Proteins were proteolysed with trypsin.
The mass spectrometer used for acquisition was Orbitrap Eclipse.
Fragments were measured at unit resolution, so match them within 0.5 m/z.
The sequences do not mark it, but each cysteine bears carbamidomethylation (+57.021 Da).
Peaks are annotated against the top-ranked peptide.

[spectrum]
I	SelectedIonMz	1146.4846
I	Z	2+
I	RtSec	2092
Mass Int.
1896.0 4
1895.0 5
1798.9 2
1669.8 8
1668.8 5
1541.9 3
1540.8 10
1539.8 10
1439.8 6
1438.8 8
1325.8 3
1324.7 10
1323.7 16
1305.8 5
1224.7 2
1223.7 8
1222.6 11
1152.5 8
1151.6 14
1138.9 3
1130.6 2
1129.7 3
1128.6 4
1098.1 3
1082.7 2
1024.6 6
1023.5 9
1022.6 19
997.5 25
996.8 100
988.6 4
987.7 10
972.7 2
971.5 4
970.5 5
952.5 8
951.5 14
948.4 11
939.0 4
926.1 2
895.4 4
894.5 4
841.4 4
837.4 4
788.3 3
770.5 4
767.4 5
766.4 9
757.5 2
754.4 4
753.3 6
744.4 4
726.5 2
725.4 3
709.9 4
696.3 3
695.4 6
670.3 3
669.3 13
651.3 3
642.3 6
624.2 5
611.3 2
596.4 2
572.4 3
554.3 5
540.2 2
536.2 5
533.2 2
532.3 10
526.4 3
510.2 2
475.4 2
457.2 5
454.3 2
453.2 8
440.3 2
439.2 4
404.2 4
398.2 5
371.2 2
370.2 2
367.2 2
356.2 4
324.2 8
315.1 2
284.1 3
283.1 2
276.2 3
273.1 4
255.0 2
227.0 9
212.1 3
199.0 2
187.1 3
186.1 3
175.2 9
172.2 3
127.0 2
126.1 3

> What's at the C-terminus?
R (arginine).

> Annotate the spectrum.
172.2 (b3), 175.2 (y1), 283.1 (b4-H2O), 370.2 (a5), 398.2 (b5), 404.2 (y4), 457.2 (y5-H2O), 475.4 (y5), 532.3 (y6), 533.2 (y6 isotope), 596.4 (a7), 624.2 (b7), 695.4 (y7), 696.3 (y7 isotope), 725.4 (a8), 753.3 (b8), 754.4 (b8 isotope), 766.4 (y8), 767.4 (y8 isotope), 770.5 (y17++), 894.5 (y10), 948.4 (y20++), 951.5 (y11 or b10-H2O), 987.7 (y21-H2O++), 996.8 (y21++), 1022.6 (y12), 1023.5 (y12 isotope), 1151.6 (y13), 1152.5 (y13 isotope), 1222.6 (y14), 1223.7 (y14 isotope), 1323.7 (y15), 1324.7 (y15 isotope), 1438.8 (y16), 1439.8 (y16 isotope), 1539.8 (y17), 1540.8 (y17 isotope), 1668.8 (y18), 1895.0 (y20), 1896.0 (y20 isotope)

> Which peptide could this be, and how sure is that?
GGGEPPEETDTAEAGGAAYGAGGDR (prob. 0.99)